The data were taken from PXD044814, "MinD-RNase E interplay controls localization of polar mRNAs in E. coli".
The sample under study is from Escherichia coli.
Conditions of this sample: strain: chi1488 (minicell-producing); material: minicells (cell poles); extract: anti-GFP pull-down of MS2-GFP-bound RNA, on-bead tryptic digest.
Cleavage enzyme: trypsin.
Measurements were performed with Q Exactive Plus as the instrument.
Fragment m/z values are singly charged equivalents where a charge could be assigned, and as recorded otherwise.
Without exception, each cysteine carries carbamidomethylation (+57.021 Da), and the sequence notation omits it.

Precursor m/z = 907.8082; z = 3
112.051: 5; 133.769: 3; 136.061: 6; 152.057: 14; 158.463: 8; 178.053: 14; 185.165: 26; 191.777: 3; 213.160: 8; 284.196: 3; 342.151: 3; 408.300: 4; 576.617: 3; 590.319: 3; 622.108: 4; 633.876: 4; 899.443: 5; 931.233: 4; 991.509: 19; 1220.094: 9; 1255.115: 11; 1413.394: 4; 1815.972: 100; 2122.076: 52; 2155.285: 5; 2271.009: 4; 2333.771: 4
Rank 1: VIASTQPAQTTVYLEQPEAIDYKR, weak
Assigned peaks: y8+ at 991.509, y18+ at 2122.076, y22++ at 1255.115, b2+ +VI at 213.160, b3+ +A at 284.196, a2+ at 185.165